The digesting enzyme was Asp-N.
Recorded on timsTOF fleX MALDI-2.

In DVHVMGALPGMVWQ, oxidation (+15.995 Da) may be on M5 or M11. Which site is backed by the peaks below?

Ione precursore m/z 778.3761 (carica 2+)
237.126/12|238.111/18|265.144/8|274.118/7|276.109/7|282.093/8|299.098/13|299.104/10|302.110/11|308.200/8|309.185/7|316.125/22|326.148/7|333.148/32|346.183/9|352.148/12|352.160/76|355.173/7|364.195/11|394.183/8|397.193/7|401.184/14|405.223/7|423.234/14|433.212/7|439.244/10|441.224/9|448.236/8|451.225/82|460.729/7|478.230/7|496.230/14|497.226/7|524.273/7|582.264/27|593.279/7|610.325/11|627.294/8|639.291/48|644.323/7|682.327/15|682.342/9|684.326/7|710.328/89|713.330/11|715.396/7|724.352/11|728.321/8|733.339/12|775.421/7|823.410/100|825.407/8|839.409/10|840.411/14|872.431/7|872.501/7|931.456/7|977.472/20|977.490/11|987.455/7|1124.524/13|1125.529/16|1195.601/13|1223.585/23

Placement on M11 fits b6 at 639.291, b7 at 710.328 and b8 at 823.410; placement on M5 does not. So it is M11: DVHVMGALPGM[+15.9949]VWQ.

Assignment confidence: 0.98
Peak labels: y2-NH3 at 316.13, b3 at 352.16, internal PGM[+15.9949]V at 401.18, a4 at 423.23, b4-H2O at 433.21, b4 at 451.23, b9²⁺ at 460.73, b5 at 582.26, b6 at 639.29, a7 at 682.33, b7 at 710.33, y6 at 733.34, b8 at 823.41, b10 at 977.49, b11 at 1124.52, b11 M+1 at 1125.53, b12 at 1223.59